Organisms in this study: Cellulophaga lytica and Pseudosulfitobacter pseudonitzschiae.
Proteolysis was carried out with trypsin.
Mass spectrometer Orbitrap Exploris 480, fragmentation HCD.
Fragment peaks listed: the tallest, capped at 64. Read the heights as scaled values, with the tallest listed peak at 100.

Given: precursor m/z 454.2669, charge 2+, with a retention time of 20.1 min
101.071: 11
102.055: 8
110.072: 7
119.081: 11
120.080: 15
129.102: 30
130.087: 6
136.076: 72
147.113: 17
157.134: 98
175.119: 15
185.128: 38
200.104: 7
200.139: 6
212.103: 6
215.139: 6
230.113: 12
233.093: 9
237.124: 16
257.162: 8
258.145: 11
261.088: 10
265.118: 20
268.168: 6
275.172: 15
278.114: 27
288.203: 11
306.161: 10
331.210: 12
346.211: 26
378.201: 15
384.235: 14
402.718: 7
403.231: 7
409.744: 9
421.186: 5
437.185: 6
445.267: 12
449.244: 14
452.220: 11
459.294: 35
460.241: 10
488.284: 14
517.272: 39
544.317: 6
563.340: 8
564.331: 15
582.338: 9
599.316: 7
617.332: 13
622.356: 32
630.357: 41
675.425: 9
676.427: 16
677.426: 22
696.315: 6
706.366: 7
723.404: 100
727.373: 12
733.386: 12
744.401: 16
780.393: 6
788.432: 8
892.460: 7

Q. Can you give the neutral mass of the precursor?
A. The neutral mass is 906.519 Da, from (m/z − 1.00728) × 2.

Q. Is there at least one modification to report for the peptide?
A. Negative.

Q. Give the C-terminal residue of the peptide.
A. K (lysine).

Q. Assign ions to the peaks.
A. 147.113 = y1, 275.172 = y2, 346.211 = y3, 459.294 = y4, 622.356 = y5, 723.404 = y6, 185.128 = b2, 449.244 = b4, 129.102 = y1-H2O, 130.087 = y1-NH3, 257.162 = y2-H2O, 258.145 = y2-NH3, 409.744 = y7-H2O^2+, 268.168 = b3-H2O, 544.317 = b5-H2O, 744.401 = b7-NH3, 157.134 = a2, 200.104 = int AQ, 215.139 = int LT, 237.124 = int TY-CO, 265.118 = int TY, 378.201 = int LTY, 101.071 = immonium Q, 136.076 = immonium Y

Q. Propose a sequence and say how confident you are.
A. ALTYLAQK
Probability: 99%

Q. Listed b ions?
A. b2 and b4.

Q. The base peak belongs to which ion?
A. The signal at m/z 723.404 is annotated y6: the last 6 residues (TYLAQK), charge 1+.